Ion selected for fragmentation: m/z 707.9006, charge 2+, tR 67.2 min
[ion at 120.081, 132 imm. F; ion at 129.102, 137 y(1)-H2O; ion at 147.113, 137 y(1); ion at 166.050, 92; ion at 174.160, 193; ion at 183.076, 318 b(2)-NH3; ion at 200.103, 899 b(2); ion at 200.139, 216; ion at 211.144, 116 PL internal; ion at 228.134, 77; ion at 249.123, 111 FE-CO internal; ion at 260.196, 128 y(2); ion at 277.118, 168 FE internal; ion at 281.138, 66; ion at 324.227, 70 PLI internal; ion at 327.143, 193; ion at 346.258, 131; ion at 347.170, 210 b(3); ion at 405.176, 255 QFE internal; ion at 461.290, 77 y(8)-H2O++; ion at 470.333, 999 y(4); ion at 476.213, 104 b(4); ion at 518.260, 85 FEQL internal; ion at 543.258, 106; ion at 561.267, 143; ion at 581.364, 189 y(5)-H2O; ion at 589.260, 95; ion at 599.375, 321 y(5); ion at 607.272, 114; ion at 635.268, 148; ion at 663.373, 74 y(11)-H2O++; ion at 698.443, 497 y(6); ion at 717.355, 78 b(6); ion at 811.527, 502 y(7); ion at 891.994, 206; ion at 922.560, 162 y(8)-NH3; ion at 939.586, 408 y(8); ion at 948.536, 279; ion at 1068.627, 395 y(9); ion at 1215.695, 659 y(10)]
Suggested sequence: AQFEQLVEPLIK [high]
Calculated monoisotopic mass: 1413.7868 Da
Precursor error: -0.1 ppm
Share of listed intensity explained: 78%
Backbone bonds with an ion: 9 of 11
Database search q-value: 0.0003
Protein: Heat shock protein SSC1, mitochondrial (SSC1, P83784)
Organism: Candida albicans
Measured neutral mass: 1413.787 Da
Residues whose order the peaks leave open: A1-Q2, P9-L10

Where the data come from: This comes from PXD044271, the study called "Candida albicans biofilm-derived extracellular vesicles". Sample organism: Candida albicans. For digestion, trypsin was used. Spectra were acquired on Q Exactive HF.